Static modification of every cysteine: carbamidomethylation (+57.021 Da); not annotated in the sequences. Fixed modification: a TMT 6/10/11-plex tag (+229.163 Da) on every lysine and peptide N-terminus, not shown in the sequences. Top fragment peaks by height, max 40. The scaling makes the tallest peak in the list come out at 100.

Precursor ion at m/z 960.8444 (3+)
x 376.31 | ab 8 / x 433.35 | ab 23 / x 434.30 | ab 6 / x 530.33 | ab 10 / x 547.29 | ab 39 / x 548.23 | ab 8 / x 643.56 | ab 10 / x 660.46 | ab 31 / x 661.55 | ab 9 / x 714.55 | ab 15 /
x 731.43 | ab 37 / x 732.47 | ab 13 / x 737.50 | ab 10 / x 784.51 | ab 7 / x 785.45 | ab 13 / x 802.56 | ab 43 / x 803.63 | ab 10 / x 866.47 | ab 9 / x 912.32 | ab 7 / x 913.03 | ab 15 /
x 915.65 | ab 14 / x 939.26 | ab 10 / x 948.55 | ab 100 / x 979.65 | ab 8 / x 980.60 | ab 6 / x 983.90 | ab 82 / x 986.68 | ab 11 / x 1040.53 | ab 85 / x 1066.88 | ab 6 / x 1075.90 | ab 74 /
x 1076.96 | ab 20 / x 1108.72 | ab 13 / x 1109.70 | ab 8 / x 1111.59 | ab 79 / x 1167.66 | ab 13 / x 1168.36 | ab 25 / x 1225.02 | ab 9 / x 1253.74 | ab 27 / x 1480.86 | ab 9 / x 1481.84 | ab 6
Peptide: GFGFVELENEESQQAAIAALNGK
Assignment confidence: almost certain
Mods: only the fixed ones
Intensity explained: 60%
Bonds covered: 14 of 22
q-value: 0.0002
From protein: Single-stranded TG1-3 DNA-binding protein (PAPYR_3937, A0ABQ8UKZ5)
Taxon: Paratrimastix pyriformis
Labelled peaks:
x 376.31 | ab 8 | label y_1 / x 433.35 | ab 23 | label y_2 / x 434.30 | ab 6 | label unassigned / x 530.33 | ab 10 | label y_3-NH3 / x 547.29 | ab 39 | label y_3 / x 548.23 | ab 8 | label y_3 iso1 / x 643.56 | ab 10 | label unassigned / x 660.46 | ab 31 | label y_4 / x 661.55 | ab 9 | label y_4 iso1 / x 714.55 | ab 15 | label y_5-NH3 /
x 731.43 | ab 37 | label y_5 / x 732.47 | ab 13 | label y_5 iso1 / x 737.50 | ab 10 | label b_5 / x 784.51 | ab 7 | label unassigned / x 785.45 | ab 13 | label y_6-NH3 / x 802.56 | ab 43 | label y_6 / x 803.63 | ab 10 | label y_6 iso1 / x 866.47 | ab 9 | label b_6 / x 912.32 | ab 7 | label b_14^2 / x 913.03 | ab 15 | label unassigned /
x 915.65 | ab 14 | label y_7 / x 939.26 | ab 10 | label b_15-H2O^2 / x 948.55 | ab 100 | label unassigned / x 979.65 | ab 8 | label b_7 / x 980.60 | ab 6 | label b_7 iso1 / x 983.90 | ab 82 | label b_16^2 / x 986.68 | ab 11 | label y_8 / x 1040.53 | ab 85 | label unassigned / x 1066.88 | ab 6 | label b_18-H2O^2 / x 1075.90 | ab 74 | label b_18^2 /
x 1076.96 | ab 20 | label unassigned / x 1108.72 | ab 13 | label b_8 / x 1109.70 | ab 8 | label b_8 iso1 / x 1111.59 | ab 79 | label unassigned / x 1167.66 | ab 13 | label b_20^2 or y_10-H2O / x 1168.36 | ab 25 | label unassigned / x 1225.02 | ab 9 | label b_21^2 / x 1253.74 | ab 27 | label unassigned / x 1480.86 | ab 9 | label b_11 / x 1481.84 | ab 6 | label b_11 iso1

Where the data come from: This one is from Paratrimastix pyriformis. Sample details: material: cells; tmt channels: differential centrifugation subcellular fractions (LOPIT). Proteins were proteolysed with trypsin. Instrument = Orbitrap Fusion; fragmentation = CID. Fragment m/z values are accurate only to about 0.5.